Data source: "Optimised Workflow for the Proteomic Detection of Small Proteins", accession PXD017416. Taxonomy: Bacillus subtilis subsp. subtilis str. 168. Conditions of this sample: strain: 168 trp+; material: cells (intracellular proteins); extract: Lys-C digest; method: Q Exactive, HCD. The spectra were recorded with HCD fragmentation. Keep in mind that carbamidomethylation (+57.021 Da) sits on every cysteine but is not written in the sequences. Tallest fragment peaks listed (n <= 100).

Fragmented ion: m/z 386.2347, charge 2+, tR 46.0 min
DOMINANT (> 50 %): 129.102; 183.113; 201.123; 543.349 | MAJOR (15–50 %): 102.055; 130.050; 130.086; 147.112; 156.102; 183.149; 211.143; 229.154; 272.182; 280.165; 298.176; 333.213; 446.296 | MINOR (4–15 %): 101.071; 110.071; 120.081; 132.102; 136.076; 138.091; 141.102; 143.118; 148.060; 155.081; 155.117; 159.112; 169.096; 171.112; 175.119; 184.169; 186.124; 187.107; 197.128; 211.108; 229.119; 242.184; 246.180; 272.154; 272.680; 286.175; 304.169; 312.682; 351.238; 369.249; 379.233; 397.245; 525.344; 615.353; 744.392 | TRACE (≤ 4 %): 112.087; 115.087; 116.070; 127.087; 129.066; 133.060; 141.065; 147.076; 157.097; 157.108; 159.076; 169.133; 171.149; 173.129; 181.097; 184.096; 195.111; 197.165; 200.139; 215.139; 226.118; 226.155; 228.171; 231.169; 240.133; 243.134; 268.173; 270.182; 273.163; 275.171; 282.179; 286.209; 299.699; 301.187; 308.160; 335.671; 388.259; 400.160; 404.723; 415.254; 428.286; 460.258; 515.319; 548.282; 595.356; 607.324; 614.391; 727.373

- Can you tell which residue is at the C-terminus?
  That is lysine (K).

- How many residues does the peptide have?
  The peptide has 7 residues.

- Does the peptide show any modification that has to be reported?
  No reportable modification.

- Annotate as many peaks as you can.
  201.12 = a(2), 129.10 = y(1)-H2O, 543.35 = y(5), 183.15 = PL-CO internal, 333.21 = y(3), 147.11 = y(1), 272.18 = y(5)(2+), 446.30 = y(4), 211.14 = PL internal, 298.18 = a(3), 130.09 = y(1)-NH3, 229.15 = y(2)-NH3, 102.06 = a(1), 246.18 = y(2), 159.11 = SV-CO internal, 211.11 = b(2)-H2O, 397.25 = VPLS internal, 229.12 = b(2), 169.10 = SV-H2O internal, 197.13 = VP internal, 187.11 = SV internal, 525.34 = y(5)-H2O, 228.17 = y(2)-H2O, 428.29 = y(4)-H2O, 308.16 = b(3)-H2O, 215.14 = y(4)-NH3(2+), 169.13 = VP-CO internal

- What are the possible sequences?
  1. EVPLSVK (confidence 99%)

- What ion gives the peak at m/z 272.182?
  m/z 272.182 is due to y(5)(2+), that is, the last 5 residues (PLSVK), charge 2+.

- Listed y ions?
  y1, y2, y3, y4 and y5.

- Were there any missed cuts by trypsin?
  There are none.